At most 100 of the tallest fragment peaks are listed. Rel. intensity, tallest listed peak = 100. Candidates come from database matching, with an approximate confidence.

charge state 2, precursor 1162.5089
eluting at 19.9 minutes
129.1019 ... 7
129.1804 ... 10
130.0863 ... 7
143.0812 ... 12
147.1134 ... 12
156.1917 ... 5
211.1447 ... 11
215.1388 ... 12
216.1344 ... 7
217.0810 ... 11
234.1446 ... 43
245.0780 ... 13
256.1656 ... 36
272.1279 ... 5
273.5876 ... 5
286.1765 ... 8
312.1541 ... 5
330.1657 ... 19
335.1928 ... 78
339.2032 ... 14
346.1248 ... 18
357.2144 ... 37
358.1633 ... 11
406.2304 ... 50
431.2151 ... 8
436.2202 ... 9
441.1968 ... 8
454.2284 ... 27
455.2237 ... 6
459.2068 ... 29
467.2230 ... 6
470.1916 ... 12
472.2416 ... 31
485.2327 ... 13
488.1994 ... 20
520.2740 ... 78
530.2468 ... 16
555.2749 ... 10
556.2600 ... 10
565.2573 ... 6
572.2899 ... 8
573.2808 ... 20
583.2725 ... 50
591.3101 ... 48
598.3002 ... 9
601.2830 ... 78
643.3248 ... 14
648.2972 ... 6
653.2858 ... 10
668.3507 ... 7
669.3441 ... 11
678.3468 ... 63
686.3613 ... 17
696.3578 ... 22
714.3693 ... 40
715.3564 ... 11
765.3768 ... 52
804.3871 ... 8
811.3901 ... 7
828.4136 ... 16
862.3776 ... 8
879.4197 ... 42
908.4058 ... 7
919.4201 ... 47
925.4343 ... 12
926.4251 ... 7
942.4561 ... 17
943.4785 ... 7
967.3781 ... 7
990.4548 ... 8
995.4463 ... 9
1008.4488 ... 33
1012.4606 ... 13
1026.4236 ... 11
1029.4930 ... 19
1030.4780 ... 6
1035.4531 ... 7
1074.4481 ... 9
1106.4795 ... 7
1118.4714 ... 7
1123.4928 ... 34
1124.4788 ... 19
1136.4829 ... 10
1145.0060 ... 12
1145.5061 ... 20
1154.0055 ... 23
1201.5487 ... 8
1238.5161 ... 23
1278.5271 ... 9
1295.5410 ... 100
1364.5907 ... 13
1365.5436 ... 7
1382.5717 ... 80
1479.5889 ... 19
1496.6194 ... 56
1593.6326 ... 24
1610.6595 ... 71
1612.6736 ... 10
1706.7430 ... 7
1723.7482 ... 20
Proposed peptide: AALTDELNNSGDDENSSANATSK, confident
Modified residues: none; Mass error: -0.7 ppm; Explained intensity: 75%; Backbone bonds with an ion: 20 of 22; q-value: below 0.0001; From protein: Cell division protein FtsK/SpoIIIE (Celly_3034, F0RDA9); Precursor neutral mass: 2323.003 Da
Assigned peaks:
ion	m/z
y(1)-H2O	129.1019
y(1)-NH3	130.0863
b(2)	143.0812
y(1)	147.1134
internal LT	215.1388
y(2)-H2O	216.1344
internal TD	217.0810
y(2)	234.1446
internal DE	245.0780
b(3)	256.1656
internal ALT	286.1765
internal LTD-H2O	312.1541
internal LTD	330.1657
y(3)	335.1928
b(4)-H2O	339.2032
internal TDE	346.1248
b(4)	357.2144
internal DEL	358.1633
y(4)	406.2304
b(5)-H2O	454.2284
internal LTDE	459.2068
b(5)	472.2416
y(5)	520.2740
b(6)-H2O	583.2725
y(6)	591.3101
b(6)	601.2830
y(7)	678.3468
b(7)-H2O	696.3578
b(7)	714.3693
y(8)	765.3768
b(8)-NH3	811.3901
b(8)	828.4136
y(17)(2+)	862.3776
y(9)	879.4197
b(9)-NH3	925.4343
b(9)	942.4561
y(10)-H2O	990.4548
b(10)-NH3	1012.4606
y(20)-NH3(2+)	1026.4236
b(10)	1029.4930
y(22)-NH3(2+)	1118.4714
y(11)	1123.4928
precursor-NH3(2+)	1154.0055
b(12)	1201.5487
y(12)	1238.5161
y(13)-NH3	1278.5271
y(13)	1295.5410
y(14)-NH3	1365.5436
y(14)	1382.5717
y(15)-NH3	1479.5889
y(15)	1496.6194
y(16)-NH3	1593.6326
y(16)	1610.6595
y(17)	1723.7482

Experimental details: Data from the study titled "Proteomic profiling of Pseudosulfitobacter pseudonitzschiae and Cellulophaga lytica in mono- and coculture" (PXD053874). Species in the dataset: Cellulophaga lytica and Pseudosulfitobacter pseudonitzschiae. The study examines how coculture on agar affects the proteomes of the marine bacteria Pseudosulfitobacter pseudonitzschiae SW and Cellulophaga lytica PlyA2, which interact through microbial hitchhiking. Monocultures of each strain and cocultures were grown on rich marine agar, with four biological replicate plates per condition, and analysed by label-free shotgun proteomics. Sample conditions: material: cells from agar colonies; medium: RMAR agar (1.2% agar). Protein digestion was performed with trypsin. Instrument = Orbitrap Exploris 480; fragmentation = HCD.